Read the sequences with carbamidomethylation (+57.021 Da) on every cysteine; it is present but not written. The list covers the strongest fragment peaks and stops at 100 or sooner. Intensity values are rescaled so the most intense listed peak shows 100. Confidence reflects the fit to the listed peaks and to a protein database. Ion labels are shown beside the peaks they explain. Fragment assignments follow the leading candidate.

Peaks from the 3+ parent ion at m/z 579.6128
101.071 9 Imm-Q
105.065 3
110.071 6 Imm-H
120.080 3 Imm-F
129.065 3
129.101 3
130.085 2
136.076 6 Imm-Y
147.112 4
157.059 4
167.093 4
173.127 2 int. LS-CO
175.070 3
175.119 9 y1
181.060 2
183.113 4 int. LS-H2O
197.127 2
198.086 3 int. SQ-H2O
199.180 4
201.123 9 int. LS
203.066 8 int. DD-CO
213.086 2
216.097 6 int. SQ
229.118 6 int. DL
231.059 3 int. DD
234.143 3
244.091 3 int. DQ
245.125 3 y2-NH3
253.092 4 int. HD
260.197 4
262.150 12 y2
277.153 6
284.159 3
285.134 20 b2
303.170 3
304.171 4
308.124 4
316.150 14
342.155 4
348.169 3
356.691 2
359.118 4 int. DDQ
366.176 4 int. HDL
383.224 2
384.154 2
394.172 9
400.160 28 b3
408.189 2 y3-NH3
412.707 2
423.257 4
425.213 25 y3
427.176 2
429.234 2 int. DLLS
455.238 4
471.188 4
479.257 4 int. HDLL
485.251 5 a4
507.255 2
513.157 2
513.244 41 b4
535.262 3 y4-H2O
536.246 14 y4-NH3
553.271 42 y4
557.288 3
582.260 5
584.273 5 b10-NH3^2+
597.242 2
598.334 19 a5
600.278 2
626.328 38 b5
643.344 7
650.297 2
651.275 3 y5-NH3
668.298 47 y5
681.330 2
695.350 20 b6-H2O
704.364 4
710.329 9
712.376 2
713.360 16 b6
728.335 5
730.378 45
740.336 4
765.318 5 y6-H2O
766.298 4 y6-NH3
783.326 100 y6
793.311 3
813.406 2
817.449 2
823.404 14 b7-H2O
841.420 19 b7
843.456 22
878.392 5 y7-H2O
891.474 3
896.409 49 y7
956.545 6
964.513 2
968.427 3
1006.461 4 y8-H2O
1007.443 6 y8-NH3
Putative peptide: FHDLLSQLDDQYSR
Assignment confidence: 99%
PTMs: none
Molecular formula: C76H113N21O26
Theoretical neutral mass: 1735.8166 Da
Bonds covered: 12 of 13
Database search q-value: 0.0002
Neutral mass: 1735.817 Da

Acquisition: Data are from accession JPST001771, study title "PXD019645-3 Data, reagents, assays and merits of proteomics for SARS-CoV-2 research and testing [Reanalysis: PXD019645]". The sample: material: cells. Enzyme used for proteolysis: trypsin. The peptides were measured on Orbitrap Fusion Lumos.